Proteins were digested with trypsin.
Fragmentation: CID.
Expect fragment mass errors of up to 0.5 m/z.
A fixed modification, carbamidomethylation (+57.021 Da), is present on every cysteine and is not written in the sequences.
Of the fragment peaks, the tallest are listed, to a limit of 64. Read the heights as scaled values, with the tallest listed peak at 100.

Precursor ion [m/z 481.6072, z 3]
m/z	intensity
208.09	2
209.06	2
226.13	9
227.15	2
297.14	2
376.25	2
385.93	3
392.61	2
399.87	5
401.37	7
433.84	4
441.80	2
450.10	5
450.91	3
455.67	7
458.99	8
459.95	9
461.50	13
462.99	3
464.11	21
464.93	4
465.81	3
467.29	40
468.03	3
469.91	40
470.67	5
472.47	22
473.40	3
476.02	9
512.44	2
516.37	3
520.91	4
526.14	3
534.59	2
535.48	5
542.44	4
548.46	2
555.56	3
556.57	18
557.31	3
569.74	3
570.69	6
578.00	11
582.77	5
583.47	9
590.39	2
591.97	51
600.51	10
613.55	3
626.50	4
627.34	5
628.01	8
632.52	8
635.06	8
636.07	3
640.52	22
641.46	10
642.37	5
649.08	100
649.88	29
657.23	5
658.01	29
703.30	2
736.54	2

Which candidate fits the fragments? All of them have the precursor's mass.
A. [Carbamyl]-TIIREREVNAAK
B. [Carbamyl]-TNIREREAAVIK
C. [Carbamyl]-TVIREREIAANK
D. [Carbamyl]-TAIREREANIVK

It's C: [Carbamyl]-TVIREREIAANK.

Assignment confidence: 90%
Ion assignments:
226.13  b2-H2O
464.11  b7²⁺
516.37  y5
556.57  b9²⁺
591.97  b10²⁺
600.51  y10²⁺
649.08  b11²⁺